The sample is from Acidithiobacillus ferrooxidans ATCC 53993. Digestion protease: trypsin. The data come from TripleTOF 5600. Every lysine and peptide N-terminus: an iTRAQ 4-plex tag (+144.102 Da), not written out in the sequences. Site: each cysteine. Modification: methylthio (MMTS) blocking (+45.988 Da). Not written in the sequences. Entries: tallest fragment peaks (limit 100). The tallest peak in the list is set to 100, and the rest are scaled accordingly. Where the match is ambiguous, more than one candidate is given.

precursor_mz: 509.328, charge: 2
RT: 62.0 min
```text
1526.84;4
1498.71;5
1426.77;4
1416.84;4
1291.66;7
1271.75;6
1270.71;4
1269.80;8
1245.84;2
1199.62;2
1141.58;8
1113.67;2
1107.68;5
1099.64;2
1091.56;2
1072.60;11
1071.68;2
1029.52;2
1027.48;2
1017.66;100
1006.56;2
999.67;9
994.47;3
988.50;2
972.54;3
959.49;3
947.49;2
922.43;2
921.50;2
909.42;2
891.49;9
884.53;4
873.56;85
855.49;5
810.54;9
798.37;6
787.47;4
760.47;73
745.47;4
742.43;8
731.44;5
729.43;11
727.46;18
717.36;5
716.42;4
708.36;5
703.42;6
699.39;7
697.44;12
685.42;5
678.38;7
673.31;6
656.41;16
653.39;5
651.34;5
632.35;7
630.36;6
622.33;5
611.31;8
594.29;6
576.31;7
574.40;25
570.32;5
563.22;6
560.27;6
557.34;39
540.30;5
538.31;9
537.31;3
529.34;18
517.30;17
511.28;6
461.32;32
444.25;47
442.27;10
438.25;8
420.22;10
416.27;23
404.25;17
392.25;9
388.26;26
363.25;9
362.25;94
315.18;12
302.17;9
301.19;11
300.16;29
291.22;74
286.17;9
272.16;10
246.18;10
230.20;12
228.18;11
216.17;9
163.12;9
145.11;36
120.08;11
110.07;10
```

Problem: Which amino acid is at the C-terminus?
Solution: Lysine [K].

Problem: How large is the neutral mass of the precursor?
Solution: Subtract 1.00728 from the m/z and multiply the result by 2: 1016.641 Da.

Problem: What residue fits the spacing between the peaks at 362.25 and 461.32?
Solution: Taking the difference yields 99.07, in agreement with valine (V), residue mass 99.07.

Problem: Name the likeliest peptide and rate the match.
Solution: IGELVAK
ID confidence: 95%

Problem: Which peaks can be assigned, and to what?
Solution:
* 145.11 = cleaved tag
* 230.20 = a1
* 291.22 = y1
* 300.16 = int. GEL
* 362.25 = y2
* 444.25 = b3
* 461.32 = y3
* 557.34 = b4
* 574.40 = y4
* 656.41 = b5
* 727.46 = b6
* 760.47 = y6
* 1017.66 = prec

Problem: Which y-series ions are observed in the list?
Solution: y1, y2, y3, y4 and y6.